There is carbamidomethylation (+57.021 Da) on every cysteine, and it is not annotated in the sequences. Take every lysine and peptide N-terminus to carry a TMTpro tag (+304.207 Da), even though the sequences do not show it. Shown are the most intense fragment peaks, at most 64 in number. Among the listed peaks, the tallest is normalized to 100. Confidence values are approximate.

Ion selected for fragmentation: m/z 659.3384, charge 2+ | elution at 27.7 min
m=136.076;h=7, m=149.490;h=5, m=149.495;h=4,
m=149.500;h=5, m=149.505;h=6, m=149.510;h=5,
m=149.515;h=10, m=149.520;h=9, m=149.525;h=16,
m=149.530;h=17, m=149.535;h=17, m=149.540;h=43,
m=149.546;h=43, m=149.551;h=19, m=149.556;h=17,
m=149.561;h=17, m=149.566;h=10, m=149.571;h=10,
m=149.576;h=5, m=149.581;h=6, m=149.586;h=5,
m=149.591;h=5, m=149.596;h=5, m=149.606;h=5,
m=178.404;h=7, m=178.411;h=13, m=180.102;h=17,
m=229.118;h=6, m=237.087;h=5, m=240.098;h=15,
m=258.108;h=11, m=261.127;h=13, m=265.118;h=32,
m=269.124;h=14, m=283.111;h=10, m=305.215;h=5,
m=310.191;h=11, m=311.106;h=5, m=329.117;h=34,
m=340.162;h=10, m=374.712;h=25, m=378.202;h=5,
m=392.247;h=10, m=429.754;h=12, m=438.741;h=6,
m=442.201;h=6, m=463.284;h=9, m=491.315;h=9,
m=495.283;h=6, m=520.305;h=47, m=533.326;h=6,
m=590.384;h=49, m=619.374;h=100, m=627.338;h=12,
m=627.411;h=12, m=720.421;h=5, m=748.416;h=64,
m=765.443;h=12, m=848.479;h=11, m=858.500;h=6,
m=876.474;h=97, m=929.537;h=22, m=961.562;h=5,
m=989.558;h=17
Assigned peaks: 136.076 = immonium Y; 265.118 = y2-CH4SO; 305.215 = cleaved tag; 311.106 = y2-H2O; 329.117 = y2; 378.202 = y3-CH4SO; 392.247 = b1; 442.201 = y3; 463.284 = b2; 520.305 = b3; 619.374 = b4; 627.338 = precursor-CH4SO++; 720.421 = a5; 748.416 = b5; 848.479 = a6; 876.474 = b6; 961.562 = a7; 989.558 = b7
Hits:
- SAGVEQLM[Oxidation]Y (prob. 99%)
PTMs: oxidation on M8 | Molecular formula: C51[13C]7H93N11[15N]2O19S | Precursor mass error: +1.2 ppm | Intensity explained: 45% | Bond coverage: 7 of 8 | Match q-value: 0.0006 | Organism: Homo sapiens | Order taken from the database: M8-Y9

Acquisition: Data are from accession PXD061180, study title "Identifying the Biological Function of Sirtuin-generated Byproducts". The sample derives from Homo sapiens. Sample conditions: strain: HCT116; material: cell lysate; extract: soluble fraction after 48-58 °C heat gradient; multiplexed treatments: water control, O-acetyl-ADP-ribose, ADP-ribose, nicotinamide, NAD, AMP (1 mM each). Enzyme used for proteolysis: trypsin. The measurements used Orbitrap Fusion Lumos as the mass spectrometer and HCD for fragmentation.